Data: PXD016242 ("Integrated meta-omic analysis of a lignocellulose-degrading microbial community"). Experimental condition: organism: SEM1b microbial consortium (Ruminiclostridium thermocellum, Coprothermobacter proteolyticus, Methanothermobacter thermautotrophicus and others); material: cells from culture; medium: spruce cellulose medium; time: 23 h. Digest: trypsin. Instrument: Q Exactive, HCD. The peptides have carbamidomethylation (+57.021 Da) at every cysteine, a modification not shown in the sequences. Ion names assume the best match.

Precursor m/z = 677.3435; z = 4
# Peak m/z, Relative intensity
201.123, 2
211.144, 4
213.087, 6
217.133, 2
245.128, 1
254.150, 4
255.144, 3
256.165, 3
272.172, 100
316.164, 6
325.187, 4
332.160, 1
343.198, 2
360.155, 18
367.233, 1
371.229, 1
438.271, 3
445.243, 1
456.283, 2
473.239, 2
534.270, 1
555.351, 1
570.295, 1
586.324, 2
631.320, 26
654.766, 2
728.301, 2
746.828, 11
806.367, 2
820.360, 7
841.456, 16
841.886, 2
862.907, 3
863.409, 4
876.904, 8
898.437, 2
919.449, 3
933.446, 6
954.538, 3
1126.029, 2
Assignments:
272.17,y2+ +PR
534.27,y4+ +FD
631.32,y5+ +P
316.16,y5++
841.46,y7+ +PL
954.54,y8+ +L
1126.03,y19++
256.17,b3+ +AIA
343.20,b4+ +S
456.28,b5+ +L
555.35,b6+ +V
255.14,y2-NH3+
325.19,b4-H2O+
438.27,b5-H2O+
201.12,int(SL)
211.14,int(LP)
213.09,int(DP)
217.13,int(PF-CO)
245.13,int(PF)
360.16,int(PFD)
371.23,int(ASLV)
473.24,int(LPFD)
570.30,int(PLPFD)
Best match: AIASLVSDEELNPDFILPLPFDPR with a potassium ion in place of a proton (+37.956 Da); the site is not settled (40%); alternatively another sequence or form (60%)
Measured neutral mass: 2705.345 Da